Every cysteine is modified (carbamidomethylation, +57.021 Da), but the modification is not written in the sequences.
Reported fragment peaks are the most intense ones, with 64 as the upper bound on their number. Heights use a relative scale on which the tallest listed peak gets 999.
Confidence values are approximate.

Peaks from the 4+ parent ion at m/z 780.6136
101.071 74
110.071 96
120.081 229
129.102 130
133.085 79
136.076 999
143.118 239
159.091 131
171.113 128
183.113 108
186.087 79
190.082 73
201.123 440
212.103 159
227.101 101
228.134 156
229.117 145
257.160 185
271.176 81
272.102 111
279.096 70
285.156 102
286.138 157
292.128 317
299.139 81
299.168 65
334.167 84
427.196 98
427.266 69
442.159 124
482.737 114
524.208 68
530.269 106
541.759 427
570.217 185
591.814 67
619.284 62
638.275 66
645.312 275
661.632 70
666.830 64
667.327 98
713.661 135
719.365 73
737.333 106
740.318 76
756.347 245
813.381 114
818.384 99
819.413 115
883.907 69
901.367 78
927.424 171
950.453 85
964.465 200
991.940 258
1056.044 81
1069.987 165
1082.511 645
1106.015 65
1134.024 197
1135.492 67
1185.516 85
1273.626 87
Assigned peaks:
| m/z | ion |
|---|---|
| 101.071 | a2 |
| 110.071 | imm. H |
| 120.081 | imm. F |
| 136.076 | imm. Y |
| 143.118 | int(IG-CO) |
| 171.113 | int(IG) |
| 186.087 | int(GAG) |
| 201.123 | int(DI-CO) |
| 212.103 | int(NP) |
| 228.134 | int(GIG) |
| 229.117 | int(DI) |
| 279.096 | int(YD) |
| 285.156 | int(GAGV) |
| 286.138 | int(DIG) |
| 292.128 | b3 |
| 334.167 | y6 2+ |
| 442.159 | int(YYD) |
| 530.269 | y5 |
| 541.759 | y11 2+ |
| 570.217 | b5 |
| 661.632 | y19 3+ |
| 666.830 | y13 2+ |
| 667.327 | y6 |
| 713.661 | y21 3+ |
| 737.333 | y22 3+ |
| 740.318 | b7 |
| 756.347 | y23 3+ |
| 818.384 | y16 2+ |
| 883.907 | y17 2+ |
| 927.424 | y18 2+ |
| 991.940 | y19 2+ |
| 1069.987 | y21 2+ |
| 1082.511 | y11 |
| 1134.024 | y23 2+ |
Top candidate: AGYYDIGIGAGVESMSTDHIPGGGFHGSNPR
Assignment confidence: probable, 90%
PTMs: none
Molecular formula: C135H199N39O45S
Precursor error: +1.6 ppm
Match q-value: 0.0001
Order not fixed by the main ion series: A1-Y3, Y4-D5, I6-G7, G11-V12, S16-D18, H19-I20, P21-F25, G27-R31

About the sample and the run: The sample was prepared from Arabidopsis thaliana. Sample conditions: material: anthers; time: flower stage 12-15; genotype: QQS overexpression (35S:QQS-Flag); extract: anti-FLAG immunoprecipitation. Protein digestion was performed with trypsin. Tandem mass spectra were obtained on LTQ by means of HCD fragmentation.